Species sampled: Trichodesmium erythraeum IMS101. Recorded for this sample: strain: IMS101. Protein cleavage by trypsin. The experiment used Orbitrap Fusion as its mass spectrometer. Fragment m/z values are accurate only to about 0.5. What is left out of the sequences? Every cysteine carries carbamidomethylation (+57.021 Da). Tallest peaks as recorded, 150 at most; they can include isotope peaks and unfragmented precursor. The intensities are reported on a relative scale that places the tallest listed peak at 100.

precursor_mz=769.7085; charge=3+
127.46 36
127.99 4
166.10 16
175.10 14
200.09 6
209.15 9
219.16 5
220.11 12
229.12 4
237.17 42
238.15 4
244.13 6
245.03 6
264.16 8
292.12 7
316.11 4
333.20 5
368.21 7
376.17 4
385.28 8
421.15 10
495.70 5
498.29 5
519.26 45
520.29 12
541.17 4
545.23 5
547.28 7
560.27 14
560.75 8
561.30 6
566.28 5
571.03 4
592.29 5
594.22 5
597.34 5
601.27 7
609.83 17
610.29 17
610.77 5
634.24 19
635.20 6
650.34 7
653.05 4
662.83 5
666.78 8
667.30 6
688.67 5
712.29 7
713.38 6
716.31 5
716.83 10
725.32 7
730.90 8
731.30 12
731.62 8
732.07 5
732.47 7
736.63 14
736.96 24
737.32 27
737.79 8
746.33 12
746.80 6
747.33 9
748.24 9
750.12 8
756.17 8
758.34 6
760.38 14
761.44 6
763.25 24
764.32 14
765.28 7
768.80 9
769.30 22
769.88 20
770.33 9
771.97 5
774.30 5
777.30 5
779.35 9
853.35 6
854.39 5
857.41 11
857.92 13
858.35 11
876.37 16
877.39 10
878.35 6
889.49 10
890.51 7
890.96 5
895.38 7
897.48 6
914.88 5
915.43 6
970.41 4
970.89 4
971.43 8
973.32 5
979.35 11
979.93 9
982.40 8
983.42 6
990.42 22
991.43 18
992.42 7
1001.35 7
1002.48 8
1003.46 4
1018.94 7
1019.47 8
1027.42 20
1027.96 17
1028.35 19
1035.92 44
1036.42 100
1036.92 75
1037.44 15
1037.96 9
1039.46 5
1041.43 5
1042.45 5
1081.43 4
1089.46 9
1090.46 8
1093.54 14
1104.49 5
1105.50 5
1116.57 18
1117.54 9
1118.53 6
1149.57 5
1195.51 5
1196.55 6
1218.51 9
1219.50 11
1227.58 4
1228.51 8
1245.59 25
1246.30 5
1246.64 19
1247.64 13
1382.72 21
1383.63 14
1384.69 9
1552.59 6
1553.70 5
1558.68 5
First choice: VHNQDRPLEEVNLEDWASR - 99%
Chemical formula: C98H151N31O34; Calculated monoisotopic mass: 2306.1040 Da; Protein's organism: Trichodesmium erythraeum; Observed mass: 2306.104 Da
Marked peaks: 175.10 [y1+], 519.26 [y4+], 634.24 [y5+], 763.25 [y6+], 876.37 [y7+], 990.42 [y8+], 779.35 [y13++], 857.92 [y14++], 914.88 [y15++], 1036.42 [y17++], 1104.49 [y18++], 736.96 [y18+++], 237.17 [b2+], 594.22 [b5+], 716.83 [b12++], 244.13 [y2-H2O+], 316.11 [y3-NH3+], 209.15 [a2+], 609.83 [y10++ or b10++], 1089.46 [y9+ or b9+], 1218.51 [y10+ or b10+], 520.29 [y4+ iso1], 635.20 [y5+ iso1], 764.32 [y6+ iso1], 877.39 [y7+ iso1]